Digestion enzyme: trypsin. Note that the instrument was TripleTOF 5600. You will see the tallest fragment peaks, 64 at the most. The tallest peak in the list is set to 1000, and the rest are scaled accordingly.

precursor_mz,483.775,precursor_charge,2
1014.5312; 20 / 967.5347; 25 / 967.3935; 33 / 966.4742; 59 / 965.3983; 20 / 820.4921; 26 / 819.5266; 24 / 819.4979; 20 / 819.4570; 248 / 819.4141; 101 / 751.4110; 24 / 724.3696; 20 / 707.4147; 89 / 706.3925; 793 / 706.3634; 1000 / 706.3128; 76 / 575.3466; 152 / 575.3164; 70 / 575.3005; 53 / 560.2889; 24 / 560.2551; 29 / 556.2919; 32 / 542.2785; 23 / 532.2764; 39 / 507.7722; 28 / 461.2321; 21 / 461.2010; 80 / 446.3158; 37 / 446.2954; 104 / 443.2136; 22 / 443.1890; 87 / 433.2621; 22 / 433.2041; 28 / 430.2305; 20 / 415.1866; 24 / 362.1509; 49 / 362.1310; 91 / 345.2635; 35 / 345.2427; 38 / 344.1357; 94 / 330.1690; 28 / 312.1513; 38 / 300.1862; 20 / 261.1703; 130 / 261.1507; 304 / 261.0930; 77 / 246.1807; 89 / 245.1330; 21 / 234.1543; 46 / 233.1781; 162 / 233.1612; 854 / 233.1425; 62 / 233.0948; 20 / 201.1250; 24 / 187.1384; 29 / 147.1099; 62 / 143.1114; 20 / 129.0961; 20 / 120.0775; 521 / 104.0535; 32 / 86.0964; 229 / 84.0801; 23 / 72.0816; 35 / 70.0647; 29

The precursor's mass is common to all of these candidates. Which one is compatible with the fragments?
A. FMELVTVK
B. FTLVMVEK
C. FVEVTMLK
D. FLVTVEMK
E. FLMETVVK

E

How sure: 99%
Fragment annotation:
233.1612	a2
706.3925	y6
120.0775	a1
261.1507	b2
819.4570	y7
86.0964	imm. L/I
575.3466	y5
446.2954	y4
362.1310	MET internal
246.1807	y2
461.2010	METV internal
261.0930	ME internal
147.1099	y1
312.1513	ETV-H2O internal
345.2427	y3
72.0816	imm. V
104.0535	imm. M
330.1690	ETV internal
201.1250	TV internal
84.0801	imm. K-NH3
245.1330	LM internal
233.0948	ME-CO internal
300.1862	TVV internal